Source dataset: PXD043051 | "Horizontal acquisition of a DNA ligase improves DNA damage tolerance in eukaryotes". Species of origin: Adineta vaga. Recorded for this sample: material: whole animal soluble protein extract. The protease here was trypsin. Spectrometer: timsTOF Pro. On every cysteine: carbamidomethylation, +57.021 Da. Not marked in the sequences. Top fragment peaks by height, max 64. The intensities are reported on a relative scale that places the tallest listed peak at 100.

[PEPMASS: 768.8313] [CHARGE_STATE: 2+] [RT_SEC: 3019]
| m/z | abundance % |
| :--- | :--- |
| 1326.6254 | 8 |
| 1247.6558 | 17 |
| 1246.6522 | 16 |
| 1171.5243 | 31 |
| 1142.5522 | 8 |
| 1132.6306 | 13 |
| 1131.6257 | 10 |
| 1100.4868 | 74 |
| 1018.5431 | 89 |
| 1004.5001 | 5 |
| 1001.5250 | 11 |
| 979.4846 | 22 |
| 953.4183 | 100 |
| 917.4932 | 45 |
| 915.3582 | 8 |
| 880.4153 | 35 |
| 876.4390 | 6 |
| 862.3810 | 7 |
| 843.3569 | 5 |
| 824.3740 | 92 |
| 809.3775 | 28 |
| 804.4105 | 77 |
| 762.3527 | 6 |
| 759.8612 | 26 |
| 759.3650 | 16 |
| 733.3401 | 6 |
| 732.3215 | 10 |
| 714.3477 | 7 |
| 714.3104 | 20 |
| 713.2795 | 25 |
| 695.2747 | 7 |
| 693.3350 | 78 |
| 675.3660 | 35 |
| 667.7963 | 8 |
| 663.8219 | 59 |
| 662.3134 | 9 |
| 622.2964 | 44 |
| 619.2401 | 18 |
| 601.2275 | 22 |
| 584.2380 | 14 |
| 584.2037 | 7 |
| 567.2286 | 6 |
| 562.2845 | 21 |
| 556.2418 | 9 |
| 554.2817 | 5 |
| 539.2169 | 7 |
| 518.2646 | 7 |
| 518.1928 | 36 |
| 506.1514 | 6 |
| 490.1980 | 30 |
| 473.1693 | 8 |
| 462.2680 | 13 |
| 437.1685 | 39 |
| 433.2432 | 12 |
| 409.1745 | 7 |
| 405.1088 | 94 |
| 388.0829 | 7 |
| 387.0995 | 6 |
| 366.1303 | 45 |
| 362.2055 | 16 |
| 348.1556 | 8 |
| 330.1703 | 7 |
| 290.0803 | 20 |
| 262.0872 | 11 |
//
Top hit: SDYAFEMACSTVR
How sure: 0.99
Elemental formula: C64H97N17O23S2 | Theoretical neutral mass: 1535.6385 Da | Precursor mass error: +6.2 ppm | Share of listed intensity explained: 39% | Precursor neutral mass: 1535.648 Da | Order not shown by the fragments: S1-D2, S10-R13
Annotated peaks: int AFE 348.1556 | b3 366.1303 | a4 409.1745 | b4 437.1685 | y4 462.2680 | a5 556.2418 | b5 584.2380 | y5 622.2964 | y11^2 667.7963 | y6 693.3350 | b6-18 695.2747 | b6 713.2795 | y7 824.3740 | b8 915.3582 | y8 953.4183 | y9 1100.4868 | y10 1171.5243
Apparently also in the isolation window: CEDITIELEASQK, charge 2, m/z 768.37; its peaks: b2 290.0803 | y3 362.2055 | b3 405.1088 | y4 433.2432 | b4 518.1928 | y5 562.2845 | b5 619.2401 | y6 675.3660 | b6 732.3215 | y7 804.4105 | y8 917.4932 | y9 1018.5431 | y10 1131.6257 | y11 1246.6522